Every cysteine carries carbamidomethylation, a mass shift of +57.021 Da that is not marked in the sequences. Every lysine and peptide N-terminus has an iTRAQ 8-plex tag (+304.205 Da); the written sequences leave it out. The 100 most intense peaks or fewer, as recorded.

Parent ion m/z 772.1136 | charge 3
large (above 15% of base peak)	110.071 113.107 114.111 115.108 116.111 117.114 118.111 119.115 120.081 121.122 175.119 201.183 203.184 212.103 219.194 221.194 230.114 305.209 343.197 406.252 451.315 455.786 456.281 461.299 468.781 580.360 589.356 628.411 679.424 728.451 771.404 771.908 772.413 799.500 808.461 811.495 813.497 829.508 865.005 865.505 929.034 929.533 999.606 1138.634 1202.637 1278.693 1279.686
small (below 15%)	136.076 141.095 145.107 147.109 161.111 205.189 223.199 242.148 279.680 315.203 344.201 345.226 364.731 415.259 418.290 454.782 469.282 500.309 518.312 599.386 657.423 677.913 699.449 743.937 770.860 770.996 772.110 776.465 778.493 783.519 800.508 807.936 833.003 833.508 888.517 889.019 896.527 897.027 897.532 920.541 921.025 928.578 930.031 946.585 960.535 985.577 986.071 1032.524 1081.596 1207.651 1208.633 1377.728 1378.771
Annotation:
175.119: y1 +R
345.226: y3 +AV
628.411: y6 +GLL
699.449: y7 +A
813.497: y8 +N
960.535: y9 +M[Oxidation]
1202.637: y12 +GNA
461.299: b2 +GV
657.423: b4 +PV
728.451: b5 +A
829.508: b6 +T
928.578: b7 +V
999.606: b8 +A
896.527: y9-CH4SO
1138.634: y12-CH4SO
811.495: b6-H2O
772.110: parent^3
113.107: reporter
114.111: reporter
115.108: reporter
116.111: reporter
117.114: reporter
118.111: reporter
119.115: reporter
121.122: reporter
Candidate: GVPVATVAIGNAM[Oxidation]NAGLLAVR
Est. probability: 99%
Modifications: oxidation on M13
Molecular formula: C94[13C]7H176N29[15N]O29S
Theoretical neutral mass: 2313.3145 Da
Cleavages seen: 13 of 20
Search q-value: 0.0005
Species: Phaeodactylum tricornutum
Neutral mass: 2313.319 Da
Order not fixed by the main ion series: G1-V2, P3-V4, G10-A12, G16-L18, A19-V20

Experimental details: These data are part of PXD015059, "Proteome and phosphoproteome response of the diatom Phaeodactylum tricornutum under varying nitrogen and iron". Material from Phaeodactylum tricornutum was analysed. Sample details: material: cells. The digesting enzyme was trypsin. MS instrument: LTQ Orbitrap Velos.